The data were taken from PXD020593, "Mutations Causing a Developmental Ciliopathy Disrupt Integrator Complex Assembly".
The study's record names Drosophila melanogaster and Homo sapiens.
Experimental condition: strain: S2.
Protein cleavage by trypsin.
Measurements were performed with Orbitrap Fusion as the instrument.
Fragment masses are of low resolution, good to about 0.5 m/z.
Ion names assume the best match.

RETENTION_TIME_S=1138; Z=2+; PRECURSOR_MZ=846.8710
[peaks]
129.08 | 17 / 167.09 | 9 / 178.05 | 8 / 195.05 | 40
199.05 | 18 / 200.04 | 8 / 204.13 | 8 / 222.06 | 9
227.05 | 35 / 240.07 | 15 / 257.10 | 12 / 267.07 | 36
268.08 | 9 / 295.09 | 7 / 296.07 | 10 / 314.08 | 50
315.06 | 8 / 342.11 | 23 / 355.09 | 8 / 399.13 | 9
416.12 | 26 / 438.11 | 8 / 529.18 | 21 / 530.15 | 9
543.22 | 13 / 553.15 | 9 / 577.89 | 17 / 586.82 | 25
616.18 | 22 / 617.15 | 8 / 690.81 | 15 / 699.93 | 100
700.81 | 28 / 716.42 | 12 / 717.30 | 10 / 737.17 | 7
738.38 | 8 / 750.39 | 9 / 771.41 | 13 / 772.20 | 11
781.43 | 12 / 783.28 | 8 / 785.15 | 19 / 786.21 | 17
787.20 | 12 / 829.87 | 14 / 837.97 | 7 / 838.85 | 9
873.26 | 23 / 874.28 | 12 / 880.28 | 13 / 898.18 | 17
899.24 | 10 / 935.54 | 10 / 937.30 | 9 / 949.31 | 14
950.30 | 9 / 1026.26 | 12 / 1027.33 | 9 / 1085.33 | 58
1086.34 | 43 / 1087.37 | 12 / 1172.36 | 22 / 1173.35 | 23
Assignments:
y13++	699.93
y10	1085.33
y10 iso1	1086.34
a2	267.07
y11++	586.82
y8	873.26
y11	1172.36
y5	616.18
y4	529.18
y7	786.21
y10++	543.22
y14++	781.43
y8 iso1	874.28
y4 iso1	530.15
y5 iso1	617.15
precursor-H2O++	837.97
b2	295.09
Leading candidate: MYPESPDSGLSPC[Carbamidomethyl]PR - firm, 99%
Elemental formula: C71H109N19O25S2; Error: -0.5 ppm; Bonds covered: 8 of 14; Protein match: Host cell factor (Hcf, Q9V4C8); Location: 164-178; Order not fixed by the main ion series: P3-E4, P6-D7, G9-L10, P12-R15